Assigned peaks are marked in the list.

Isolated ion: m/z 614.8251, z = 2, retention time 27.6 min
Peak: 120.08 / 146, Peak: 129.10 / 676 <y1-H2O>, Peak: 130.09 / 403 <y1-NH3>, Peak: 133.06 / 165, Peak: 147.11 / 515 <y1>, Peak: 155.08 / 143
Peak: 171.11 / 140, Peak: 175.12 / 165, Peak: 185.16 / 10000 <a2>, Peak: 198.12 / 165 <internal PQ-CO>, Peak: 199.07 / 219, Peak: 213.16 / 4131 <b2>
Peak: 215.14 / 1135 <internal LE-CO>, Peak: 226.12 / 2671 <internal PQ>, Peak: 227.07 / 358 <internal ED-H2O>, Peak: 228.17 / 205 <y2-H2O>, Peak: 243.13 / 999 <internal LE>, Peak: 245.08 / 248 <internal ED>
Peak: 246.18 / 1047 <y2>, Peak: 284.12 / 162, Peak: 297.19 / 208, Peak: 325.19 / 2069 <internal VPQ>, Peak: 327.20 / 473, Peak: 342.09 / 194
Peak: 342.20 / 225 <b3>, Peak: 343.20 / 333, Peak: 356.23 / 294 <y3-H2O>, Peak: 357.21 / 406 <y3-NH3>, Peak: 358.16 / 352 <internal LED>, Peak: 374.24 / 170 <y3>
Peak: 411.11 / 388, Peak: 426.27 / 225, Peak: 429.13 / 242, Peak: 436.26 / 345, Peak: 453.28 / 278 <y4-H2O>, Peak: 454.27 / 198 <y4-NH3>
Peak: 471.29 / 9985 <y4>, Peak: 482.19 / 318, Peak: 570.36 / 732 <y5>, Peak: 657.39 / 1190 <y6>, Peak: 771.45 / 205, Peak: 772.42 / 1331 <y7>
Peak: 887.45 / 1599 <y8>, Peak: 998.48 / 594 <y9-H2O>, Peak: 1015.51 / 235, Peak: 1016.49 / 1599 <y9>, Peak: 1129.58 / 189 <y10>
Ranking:
#1 VLEDN(deam)SVPQVK, 0.99
Modified residues: deamidation on N5 | Chemical formula: C53H89N13O20 | Calculated mass: 1227.6347 Da | Mass error: +0.8 ppm | Intensity explained: 91% | Backbone bonds with an ion: 10 of 10 | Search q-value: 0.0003 | Protein: Pyruvate dehydrogenase E1 component subunit beta, mitochondrial (Pdhb, Q9D051) | Position in protein: 337-347 | Organism: Mus musculus | Measured neutral mass: 1227.636 Da

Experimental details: Organism: Mus musculus. The sample: material: kidney mitochondrial membranes; genotype: Ndufs4 knockout (-/-); health: Leigh syndrome model; time: age 4-5 weeks. Protein digestion was performed with trypsin. Recorded with HCD fragmentation (instrument: Q Exactive HF).